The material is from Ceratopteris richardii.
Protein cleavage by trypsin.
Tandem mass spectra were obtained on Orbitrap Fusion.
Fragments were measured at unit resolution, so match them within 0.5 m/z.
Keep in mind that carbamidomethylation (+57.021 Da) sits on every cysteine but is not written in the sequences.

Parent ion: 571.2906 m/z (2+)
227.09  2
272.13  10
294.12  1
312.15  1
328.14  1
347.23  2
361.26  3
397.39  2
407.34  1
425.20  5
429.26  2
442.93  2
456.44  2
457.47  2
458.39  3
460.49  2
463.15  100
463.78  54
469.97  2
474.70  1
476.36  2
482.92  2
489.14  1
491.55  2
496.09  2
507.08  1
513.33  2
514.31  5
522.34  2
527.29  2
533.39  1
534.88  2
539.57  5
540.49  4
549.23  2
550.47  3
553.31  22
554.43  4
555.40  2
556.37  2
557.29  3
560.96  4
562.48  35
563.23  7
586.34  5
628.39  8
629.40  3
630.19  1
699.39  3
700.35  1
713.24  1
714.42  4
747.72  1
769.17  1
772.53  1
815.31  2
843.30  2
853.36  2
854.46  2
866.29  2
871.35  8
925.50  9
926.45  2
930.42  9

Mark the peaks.
425.20	b4-H2O
463.15	y9^2
513.33	y5-H2O
562.48	precursor-H2O^2
628.39	y6
629.40	y6+i
699.39	y7
700.35	y7+i
925.50	y9
926.45	y9+i

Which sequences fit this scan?
  DTPEAPAIAEK 99%